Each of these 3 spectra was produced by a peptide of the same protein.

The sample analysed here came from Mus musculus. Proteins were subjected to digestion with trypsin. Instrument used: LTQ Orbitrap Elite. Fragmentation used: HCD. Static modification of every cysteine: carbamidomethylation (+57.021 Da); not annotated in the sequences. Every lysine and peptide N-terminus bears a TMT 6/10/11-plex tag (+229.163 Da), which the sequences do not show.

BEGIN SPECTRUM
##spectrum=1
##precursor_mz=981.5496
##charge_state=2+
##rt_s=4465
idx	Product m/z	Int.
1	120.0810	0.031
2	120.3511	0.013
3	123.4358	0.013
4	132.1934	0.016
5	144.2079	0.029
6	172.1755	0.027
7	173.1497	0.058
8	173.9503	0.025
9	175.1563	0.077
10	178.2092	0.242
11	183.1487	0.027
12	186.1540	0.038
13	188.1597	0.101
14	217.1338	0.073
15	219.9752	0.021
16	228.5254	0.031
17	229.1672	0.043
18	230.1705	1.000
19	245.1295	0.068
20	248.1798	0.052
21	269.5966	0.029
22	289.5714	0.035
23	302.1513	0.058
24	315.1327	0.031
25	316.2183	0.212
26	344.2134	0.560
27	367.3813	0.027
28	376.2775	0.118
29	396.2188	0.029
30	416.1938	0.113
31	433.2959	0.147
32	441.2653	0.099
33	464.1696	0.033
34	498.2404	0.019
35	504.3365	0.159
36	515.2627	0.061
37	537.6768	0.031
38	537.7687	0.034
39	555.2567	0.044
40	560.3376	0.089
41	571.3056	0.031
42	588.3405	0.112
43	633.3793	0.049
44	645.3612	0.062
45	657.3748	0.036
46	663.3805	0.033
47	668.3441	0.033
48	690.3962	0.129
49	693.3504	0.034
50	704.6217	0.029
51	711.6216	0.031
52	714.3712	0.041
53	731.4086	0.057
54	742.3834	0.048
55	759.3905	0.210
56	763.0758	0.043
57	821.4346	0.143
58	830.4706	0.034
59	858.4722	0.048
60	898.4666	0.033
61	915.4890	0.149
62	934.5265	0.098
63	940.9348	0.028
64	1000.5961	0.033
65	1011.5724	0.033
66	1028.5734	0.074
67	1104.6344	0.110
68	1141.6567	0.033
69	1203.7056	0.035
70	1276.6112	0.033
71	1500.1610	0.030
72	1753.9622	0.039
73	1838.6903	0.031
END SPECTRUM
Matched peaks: tag ion (230.1705); b1 (344.2134); a1 (316.2183); b5 (759.3905); y3 (504.3365); b7 (915.4890); y2 (433.2959); y6 (821.4346); y5 (690.3962); y1 (376.2775); int(PFGN) (416.1938); b3 (588.3405); y9 (1104.6344); b2 (441.2653); y7 (934.5265); a3 (560.3376); b8 (1028.5734); int(PF-CO) (217.1338); int(PF) (245.1295); b4 (645.3612); int(PFGNV) (515.2627); int(PFG) (302.1513); a5 (731.4086); y4 (633.3793); b6 (858.4722); b5-NH3 (742.3834); y10 (1203.7056); a6 (830.4706); b7-NH3 (898.4666); b9 (1141.6567); b3-NH3 (571.3056); int(GEAG) (315.1327); F immonium (120.0810)
Possible peptides:
1) NPFGNVGLLMGEAGK, 0.99

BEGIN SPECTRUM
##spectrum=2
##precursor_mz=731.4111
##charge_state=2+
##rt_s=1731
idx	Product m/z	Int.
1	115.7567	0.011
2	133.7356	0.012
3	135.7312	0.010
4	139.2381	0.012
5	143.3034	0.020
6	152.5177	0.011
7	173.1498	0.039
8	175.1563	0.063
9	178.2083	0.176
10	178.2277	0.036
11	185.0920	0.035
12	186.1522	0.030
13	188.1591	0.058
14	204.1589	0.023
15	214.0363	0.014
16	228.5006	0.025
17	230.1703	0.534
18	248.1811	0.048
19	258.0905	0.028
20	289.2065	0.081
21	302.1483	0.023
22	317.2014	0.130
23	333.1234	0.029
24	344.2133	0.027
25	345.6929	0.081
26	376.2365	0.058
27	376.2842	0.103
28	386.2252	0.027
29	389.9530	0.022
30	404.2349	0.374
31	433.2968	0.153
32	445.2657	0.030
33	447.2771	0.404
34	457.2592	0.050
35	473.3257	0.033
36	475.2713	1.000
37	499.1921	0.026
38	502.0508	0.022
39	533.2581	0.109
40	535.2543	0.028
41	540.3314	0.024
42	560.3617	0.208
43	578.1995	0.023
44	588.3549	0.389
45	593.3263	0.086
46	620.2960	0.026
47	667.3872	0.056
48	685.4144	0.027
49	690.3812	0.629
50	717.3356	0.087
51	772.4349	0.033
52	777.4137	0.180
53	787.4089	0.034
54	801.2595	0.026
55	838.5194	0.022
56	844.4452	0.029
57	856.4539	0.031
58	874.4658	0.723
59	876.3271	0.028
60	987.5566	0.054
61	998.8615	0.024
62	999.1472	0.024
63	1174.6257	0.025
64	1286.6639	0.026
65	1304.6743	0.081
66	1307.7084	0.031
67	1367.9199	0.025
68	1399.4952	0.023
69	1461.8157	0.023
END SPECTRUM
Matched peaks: b3 (475.2713); y6 (874.4658); y4 (690.3812); tag ion (230.1703); a3 (447.2771); b4 (588.3549); b2 (404.2349); a4 (560.3617); y5 (777.4137); y2 (433.2968); b1 (317.2014); y3 (593.3263); a1 (289.2065); a2 (376.2365); y7 (987.5566); b3-H2O (457.2592); int(PS) (185.0920); b6 (772.4349); y6-H2O (856.4539); int(PC) (258.0905); b2-H2O (386.2252); b5 (685.4144); parent (1461.8157)
Possible peptides:
1) SSAIPSPCGK, 0.99

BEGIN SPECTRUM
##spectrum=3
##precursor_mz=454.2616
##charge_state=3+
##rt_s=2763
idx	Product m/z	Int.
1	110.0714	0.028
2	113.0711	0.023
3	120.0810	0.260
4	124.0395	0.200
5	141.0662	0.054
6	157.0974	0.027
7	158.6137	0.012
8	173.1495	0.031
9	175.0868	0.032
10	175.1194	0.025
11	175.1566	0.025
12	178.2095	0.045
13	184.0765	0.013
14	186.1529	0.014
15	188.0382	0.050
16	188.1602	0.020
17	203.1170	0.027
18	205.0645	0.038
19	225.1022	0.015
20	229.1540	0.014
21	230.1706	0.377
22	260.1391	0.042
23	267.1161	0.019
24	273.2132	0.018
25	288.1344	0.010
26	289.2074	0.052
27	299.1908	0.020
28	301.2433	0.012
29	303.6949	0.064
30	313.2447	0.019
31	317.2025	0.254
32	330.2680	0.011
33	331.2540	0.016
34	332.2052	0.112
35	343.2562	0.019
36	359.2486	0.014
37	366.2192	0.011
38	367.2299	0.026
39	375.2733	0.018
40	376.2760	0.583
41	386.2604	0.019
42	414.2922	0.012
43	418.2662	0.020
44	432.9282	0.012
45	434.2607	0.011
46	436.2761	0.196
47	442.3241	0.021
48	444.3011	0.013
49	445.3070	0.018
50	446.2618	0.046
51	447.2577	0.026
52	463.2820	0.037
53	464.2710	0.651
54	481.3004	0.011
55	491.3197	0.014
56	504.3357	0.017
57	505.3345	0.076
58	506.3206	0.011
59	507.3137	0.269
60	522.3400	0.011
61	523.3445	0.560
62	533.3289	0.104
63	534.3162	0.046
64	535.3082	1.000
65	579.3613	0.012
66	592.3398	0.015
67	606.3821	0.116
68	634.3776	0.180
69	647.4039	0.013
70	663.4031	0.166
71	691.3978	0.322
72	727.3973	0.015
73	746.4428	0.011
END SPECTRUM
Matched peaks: b3 (535.3082); b2 (464.2710); y1 (376.2760); y2 (523.3445); tag ion (230.1706); b5 (691.3978); a3 (507.3137); F immonium (120.0810); b1 (317.2025); a2 (436.2761); b4 (634.3776); a5 (663.4031); a4 (606.3821); y2-H2O (505.3345); a1 (289.2074); b2-H2O (446.2618); int(GM(ox)) (205.0645); int(VG) (157.0974); y4 (727.3973); y1-NH3 (359.2486); parent-CH4SO(3+) (432.9282); y2-NH3 (506.3206)
Possible peptides:
1) SFAVGM(ox)FK, 0.99

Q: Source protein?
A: Very long-chain specific acyl-CoA dehydrogenase, mitochondrial (Acadvl, P50544).

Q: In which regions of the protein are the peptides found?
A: SFAVGMFK (73-80), SSAIPSPCGK (231-240), NPFGNVGLLMGEAGK (494-508).

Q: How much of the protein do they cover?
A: Of 656 residues, they cover 33 (5%).